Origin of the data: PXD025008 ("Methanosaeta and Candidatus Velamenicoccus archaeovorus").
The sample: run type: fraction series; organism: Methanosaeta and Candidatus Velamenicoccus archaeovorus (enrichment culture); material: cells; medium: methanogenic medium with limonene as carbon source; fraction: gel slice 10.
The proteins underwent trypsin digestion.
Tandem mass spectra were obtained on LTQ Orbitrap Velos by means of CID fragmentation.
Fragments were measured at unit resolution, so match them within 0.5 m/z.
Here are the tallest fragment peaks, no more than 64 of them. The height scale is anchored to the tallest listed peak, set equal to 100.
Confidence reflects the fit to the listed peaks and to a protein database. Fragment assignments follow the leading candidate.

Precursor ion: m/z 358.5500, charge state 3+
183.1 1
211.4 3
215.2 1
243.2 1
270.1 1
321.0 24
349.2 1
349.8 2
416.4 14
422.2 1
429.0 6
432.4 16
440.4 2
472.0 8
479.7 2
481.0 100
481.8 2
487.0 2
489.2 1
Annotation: 432.4 -> y8++, 481.0 -> y9++ +P, 321.0 -> y9+++, 472.0 -> y9-H2O++
First choice: IPGLAAEFKK, strong
Modified residues: none
Elemental formula: C51H84N12O13
Theoretical neutral mass: 1072.6281 Da
Precursor error: +0.1 ppm
Explained intensity: 78%
Bonds covered: 2 of 9
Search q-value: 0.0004
Residues the ladder does not order: G3-K10